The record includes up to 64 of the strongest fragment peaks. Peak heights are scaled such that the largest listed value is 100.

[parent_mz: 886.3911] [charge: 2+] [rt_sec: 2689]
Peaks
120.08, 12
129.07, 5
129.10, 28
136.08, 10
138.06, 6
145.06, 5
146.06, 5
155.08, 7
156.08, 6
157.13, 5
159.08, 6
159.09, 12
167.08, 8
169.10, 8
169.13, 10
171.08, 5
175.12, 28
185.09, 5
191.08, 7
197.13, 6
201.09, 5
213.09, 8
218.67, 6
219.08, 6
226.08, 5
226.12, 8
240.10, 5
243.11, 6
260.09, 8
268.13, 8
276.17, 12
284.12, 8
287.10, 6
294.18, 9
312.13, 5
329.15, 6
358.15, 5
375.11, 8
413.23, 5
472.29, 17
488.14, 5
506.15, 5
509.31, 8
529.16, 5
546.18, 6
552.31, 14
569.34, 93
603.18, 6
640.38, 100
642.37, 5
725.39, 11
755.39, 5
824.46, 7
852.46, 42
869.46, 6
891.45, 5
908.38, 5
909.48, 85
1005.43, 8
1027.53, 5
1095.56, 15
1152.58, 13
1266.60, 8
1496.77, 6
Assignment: MSGDDNGWGPDAPPVTR, probability 0.99
Precursor mass error: +2.5 ppm; Matched intensity: 69%; Backbone bonds with an ion: 11 of 16; Order not fixed by the main ion series: M1-S2, G3-D5, P10-D11, P14-V15
Annotated peaks: 640.38 (y(6)), 569.34 (y(5)), 909.48 (y(9)), 852.46 (y(8)), 175.12 (y(1)), 472.29 (y(4)), 1095.56 (y(10)), 552.31 (y(5)-NH3), 1152.58 (y(11)), 276.17 (y(2)), 159.09 (imm. W), 169.13 (int(PV-CO)), 294.18 (int(PPV)), 375.11 (int(SGDD)), 284.12 (int(PDA)), 169.10 (int(AP)), 260.09 (int(SGD)), 213.09 (int(PD)), 155.08 (int(GP)), 191.08 (a(2)), 219.08 (b(2)), 197.13 (int(PV)), 603.18 (b(6)-NH3), 287.10 (int(DNG)), 185.09 (int(PD-CO)), 506.15 (b(5)), 488.14 (b(5)-H2O), 145.06 (int(SG)), 358.15 (int(NGW))

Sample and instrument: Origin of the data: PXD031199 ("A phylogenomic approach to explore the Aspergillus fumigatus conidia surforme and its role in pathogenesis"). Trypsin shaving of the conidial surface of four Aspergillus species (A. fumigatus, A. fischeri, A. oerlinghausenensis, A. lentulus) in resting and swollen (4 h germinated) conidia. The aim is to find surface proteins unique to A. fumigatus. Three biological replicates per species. enzyme=trypsin. Instrument of acquisition: Q Exactive HF.